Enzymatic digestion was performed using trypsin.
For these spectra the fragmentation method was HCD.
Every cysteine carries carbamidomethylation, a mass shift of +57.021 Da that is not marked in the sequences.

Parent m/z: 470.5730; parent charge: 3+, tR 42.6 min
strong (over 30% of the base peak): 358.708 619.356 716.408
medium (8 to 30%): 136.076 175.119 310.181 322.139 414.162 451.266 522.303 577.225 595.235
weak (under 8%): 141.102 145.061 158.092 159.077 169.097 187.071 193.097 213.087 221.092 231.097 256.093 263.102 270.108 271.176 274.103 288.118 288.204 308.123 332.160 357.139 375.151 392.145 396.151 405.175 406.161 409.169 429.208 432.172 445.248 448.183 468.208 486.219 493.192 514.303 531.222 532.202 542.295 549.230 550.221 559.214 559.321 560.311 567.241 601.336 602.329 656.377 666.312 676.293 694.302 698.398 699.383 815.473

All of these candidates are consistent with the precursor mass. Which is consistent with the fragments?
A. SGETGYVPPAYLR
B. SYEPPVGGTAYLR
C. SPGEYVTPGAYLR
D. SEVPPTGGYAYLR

Result: A, SGETGYVPPAYLR. Tally of matched b and y ions: 15 for A, 4 for B, 4 for C and 4 for D.

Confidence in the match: almost certain
Annotation: immonium Y (136.076) | internal PA-CO (141.102) | b_2 (145.061) | y_1-NH3 (158.092) | internal TG (159.077) | internal PA (169.097) | y_1 (175.119) | internal GE (187.071) | internal GY-CO (193.097) | internal ET-H2O (213.087) | internal GY (221.092) | internal ET (231.097) | b_3-H2O (256.093) | internal GET-H2O (270.108) | y_2-NH3 (271.176) | b_3 (274.103) | internal GET (288.118) | y_2 (288.204) | y_5 2+ (310.181) | internal TGY (322.139) | internal PAY (332.160) | b_4-H2O (357.139) | y_6 2+ (358.708) | b_4 (375.151) | b_5-H2O (414.162) | b_5 (432.172) | y_3 (451.266) | y_4 (522.303) | internal PPAYL (542.295) | a_6 (567.241) | b_6-H2O (577.225) | b_6 (595.235) | y_5-NH3 (602.329) | y_5 (619.356) | a_7 (666.312) | b_7-H2O (676.293) | b_7 (694.302) | y_6-NH3 (699.383) | y_6 (716.408) | y_7 (815.473)